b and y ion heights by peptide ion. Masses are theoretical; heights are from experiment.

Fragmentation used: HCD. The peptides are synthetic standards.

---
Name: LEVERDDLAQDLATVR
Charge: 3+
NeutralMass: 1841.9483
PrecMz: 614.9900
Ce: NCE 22
mz: [175.119, 243.134, 274.187, 280.182, 337.695, 342.202, 375.235, 401.725, 429.204, 437.243, 446.272, 471.245, 485.746, 493.785, 521.264, 559.356, 585.293, 627.346, 642.807, 674.383, 686.863, 699.349, 734.868, 742.373, 751.384, 800.918, 802.442, 857.400, 865.439, 873.479, 970.484, 1041.521, 1169.580, 1284.607]
rel: [4, 50, 6, 3, 3, 5, 29, 34, 9, 14, 83, 2, 20, 2, 30, 40, 37, 2, 79, 85, 3, 18, 6, 3, 16, 100, 50, 16, 16, 13, 29, 44, 3, 9]
ion: ["y(1)", "b(2)", "y(2)", "y(5)++", "y(6)++", "b(3)", "y(3)", "y(7)++", "b(7)++", "y(8)++", "y(4)", "b(4)", "b(8)++", "y(9)++", "b(9)++", "y(5)", "b(10)++", "b(5)", "b(11)++", "y(6)", "y(12)++", "b(12)++", "b(13)++", "b(6)", "y(13)++", "y(14)++", "y(7)", "b(7)", "y(15)++", "y(8)", "b(8)", "b(9)", "b(10)", "b(11)"]

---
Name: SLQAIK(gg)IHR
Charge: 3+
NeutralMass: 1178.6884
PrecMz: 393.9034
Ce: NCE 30
mz: [156.593, 175.119, 201.123, 213.135, 312.178, 329.182, 334.204, 390.746, 400.219, 425.262, 426.264, 490.293, 667.400, 780.484, 851.521]
rel: [2, 68, 30, 1, 79, 5, 28, 32, 3, 100, 53, 9, 75, 34, 14]
ion: ["y(2)++", "y(1)", "b(2)", "y(3)++", "y(2)", "b(3)", "y(4)++", "y(5)++", "b(4)", "y(3)", "y(6)++", "y(7)++", "y(4)", "y(5)", "y(6)"]

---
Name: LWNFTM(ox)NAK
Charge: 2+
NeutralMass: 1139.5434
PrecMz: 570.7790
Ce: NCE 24
mz: [147.113, 300.171, 414.214, 479.228, 514.237, 561.282, 580.276, 727.344, 841.387, 1027.467]
rel: [7, 48, 11, 4, 19, 3, 15, 19, 100, 7]
ion: ["y(1)", "b(2)", "b(3)", "y(4)", "y(8)++", "b(4)", "y(5)", "y(6)", "y(7)", "y(8)"]

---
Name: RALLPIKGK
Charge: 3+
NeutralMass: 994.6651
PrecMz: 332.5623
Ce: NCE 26
mz: [147.113, 204.134, 228.146, 271.687, 332.229, 341.230, 445.313, 454.314, 542.366, 664.450]
rel: [2, 13, 10, 30, 30, 100, 18, 48, 49, 3]
ion: ["y(1)", "y(2)", "b(2)", "y(5)++", "y(3)", "b(3)", "y(4)", "b(4)", "y(5)", "b(6)"]